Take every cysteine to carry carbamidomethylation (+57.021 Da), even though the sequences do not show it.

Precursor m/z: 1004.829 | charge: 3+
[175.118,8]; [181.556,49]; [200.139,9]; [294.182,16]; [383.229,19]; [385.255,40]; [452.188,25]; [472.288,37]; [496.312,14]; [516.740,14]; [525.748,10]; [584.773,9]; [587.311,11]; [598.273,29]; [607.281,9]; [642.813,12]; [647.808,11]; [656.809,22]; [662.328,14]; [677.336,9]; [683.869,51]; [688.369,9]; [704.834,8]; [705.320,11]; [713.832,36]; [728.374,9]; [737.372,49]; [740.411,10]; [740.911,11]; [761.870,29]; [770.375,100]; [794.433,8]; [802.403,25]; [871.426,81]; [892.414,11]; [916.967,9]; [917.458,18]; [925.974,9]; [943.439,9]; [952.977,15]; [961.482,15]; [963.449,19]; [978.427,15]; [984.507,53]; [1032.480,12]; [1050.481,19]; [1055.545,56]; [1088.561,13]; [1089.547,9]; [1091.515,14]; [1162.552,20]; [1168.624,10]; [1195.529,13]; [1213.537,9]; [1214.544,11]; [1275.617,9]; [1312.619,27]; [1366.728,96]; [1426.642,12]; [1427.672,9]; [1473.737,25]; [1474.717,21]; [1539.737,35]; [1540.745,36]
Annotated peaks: none made
Potential peptides: no peptide assigned
Precursor neutral mass: 3011.465 Da

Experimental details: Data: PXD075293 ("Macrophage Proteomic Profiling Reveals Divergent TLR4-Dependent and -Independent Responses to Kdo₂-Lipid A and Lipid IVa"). The sample was sourced from Mus musculus. Urea lysis, TCEP reduction, iodoacetamide alkylation, overnight trypsin digestion, C18 ZipTip desalting; nano-LC C18 50 cm column, 190 min gradient, Orbitrap Fusion Eclipse, positive mode, data-dependent HCD, label-free. Digestion enzyme: trypsin. Which fragmentation method? HCD.